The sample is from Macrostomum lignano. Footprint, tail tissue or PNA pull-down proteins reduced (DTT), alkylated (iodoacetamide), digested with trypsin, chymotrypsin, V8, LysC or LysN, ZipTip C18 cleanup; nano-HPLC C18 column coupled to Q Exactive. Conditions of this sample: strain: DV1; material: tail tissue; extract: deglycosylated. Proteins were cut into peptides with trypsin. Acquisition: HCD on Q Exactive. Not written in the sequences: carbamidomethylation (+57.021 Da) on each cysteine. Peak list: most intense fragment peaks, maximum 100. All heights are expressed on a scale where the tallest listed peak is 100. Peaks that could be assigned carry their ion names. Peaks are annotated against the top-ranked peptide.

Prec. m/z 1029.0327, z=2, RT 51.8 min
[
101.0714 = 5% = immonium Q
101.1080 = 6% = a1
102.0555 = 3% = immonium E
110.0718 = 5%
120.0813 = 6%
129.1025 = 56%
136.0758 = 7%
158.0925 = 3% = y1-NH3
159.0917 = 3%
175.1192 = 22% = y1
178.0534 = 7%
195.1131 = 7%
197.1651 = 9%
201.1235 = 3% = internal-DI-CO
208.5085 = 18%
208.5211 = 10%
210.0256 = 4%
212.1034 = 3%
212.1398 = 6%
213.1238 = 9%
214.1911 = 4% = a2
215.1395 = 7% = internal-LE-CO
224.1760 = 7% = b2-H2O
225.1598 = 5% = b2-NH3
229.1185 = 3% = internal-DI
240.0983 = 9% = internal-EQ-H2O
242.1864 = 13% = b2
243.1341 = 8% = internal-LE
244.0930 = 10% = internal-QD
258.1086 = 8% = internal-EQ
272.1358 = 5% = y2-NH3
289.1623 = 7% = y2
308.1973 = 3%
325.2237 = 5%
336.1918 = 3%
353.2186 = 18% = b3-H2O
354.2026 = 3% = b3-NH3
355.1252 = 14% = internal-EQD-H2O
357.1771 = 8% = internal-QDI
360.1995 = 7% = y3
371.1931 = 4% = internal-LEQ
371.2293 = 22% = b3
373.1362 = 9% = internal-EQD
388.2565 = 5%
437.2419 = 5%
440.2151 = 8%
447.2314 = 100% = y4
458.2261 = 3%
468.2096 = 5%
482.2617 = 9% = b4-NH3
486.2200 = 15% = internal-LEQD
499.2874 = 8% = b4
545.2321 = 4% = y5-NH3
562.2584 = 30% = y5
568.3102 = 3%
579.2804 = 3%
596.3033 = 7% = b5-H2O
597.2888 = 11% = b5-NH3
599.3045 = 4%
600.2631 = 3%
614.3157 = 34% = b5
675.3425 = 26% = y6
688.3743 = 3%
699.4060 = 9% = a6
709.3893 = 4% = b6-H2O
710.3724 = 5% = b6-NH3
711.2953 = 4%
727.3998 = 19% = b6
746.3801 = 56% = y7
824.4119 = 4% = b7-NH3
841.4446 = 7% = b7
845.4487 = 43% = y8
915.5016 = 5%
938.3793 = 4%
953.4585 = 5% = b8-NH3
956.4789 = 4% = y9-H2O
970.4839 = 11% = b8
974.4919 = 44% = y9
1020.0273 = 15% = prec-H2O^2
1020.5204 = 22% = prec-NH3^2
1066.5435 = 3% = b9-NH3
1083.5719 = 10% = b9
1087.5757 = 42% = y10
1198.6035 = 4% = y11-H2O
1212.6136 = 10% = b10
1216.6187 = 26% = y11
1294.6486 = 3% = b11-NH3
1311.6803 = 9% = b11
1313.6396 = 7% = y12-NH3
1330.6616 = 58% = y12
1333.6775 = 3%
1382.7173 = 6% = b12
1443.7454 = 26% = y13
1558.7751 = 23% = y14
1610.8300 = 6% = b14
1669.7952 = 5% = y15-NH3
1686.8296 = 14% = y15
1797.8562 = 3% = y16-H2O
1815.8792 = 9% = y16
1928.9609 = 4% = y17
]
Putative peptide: KLEQDINELEVALDSANR, 99%
Monoisotopic mass: 2056.0437 Da | Mass error: +3.5 ppm | Matched intensity: 82% | Bonds covered: 17 of 17 | Measured neutral mass: 2056.051 Da | Order not shown by the fragments: none